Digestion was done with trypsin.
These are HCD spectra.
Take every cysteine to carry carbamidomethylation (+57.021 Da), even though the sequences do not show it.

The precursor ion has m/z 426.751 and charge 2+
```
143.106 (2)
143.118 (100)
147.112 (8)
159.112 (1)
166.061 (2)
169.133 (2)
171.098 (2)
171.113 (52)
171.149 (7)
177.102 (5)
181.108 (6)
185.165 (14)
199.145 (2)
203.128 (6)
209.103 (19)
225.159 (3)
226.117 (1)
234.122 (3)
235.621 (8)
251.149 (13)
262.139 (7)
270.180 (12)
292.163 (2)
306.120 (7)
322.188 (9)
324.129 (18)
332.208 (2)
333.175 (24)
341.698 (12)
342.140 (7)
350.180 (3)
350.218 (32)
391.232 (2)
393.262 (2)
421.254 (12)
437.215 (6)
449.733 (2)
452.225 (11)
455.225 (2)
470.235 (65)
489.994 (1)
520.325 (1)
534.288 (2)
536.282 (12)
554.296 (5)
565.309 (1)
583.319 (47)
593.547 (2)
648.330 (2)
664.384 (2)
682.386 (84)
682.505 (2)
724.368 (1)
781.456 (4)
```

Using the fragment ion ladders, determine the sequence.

Given a precursor m/z of 426.751 and a charge of 2+, the neutral mass equals 851.487 Da.

y series (read from the C-terminus; start 19.018, water plus a proton):
y1 147.112: +128.094 = K
y2 262.139: +115.027 = D
y3 333.175: +71.036 = A
y4 470.235: +137.060 = H
y5 583.319: +113.084 = L/I
y6 682.386: +99.067 = V
y7 781.456: +99.070 = V
From the end of the y ladder to the whole peptide (MH+): 71.04 = A

b series from the N-terminal end, starting value H+ (1.007):
b2 171.113: +170.106 = a gap that may be A + V, or G + L/I (this step gives no order)
b3 270.180: +99.067 = V
b5 520.325: +250.145 = a gap that may be H + L/I (this step gives no order)
From: last b ion; to: whole peptide (MH+ - H2O); difference: 314.16 = a gap that may be K + W (this step gives no order)

The peptide comes out as AVVIHADK, calculated mass 851.487 Da. These steps cannot tell L from I.

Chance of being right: 0.99
Marked peaks: 143.118 is a2, 147.112 is y1, 171.113 is b2, 171.149 is int(VV-CO), 181.108 is int(HA-CO), 199.145 is int(VV), 209.103 is int(HA), 235.621 is y4^2, 251.149 is int(IH), 262.139 is y2, 270.180 is b3, 292.163 is y5^2, 322.188 is int(IHA), 324.129 is int(HAD), 333.175 is y3, 341.698 is y6^2, 350.218 is int(VIH), 391.232 is y7^2, 421.254 is int(VIHA), 437.215 is int(IHAD), 452.225 is y4-H2O, 470.235 is y4, 520.325 is b5, 565.309 is y5-H2O, 583.319 is y5, 682.386 is y6, 781.456 is y7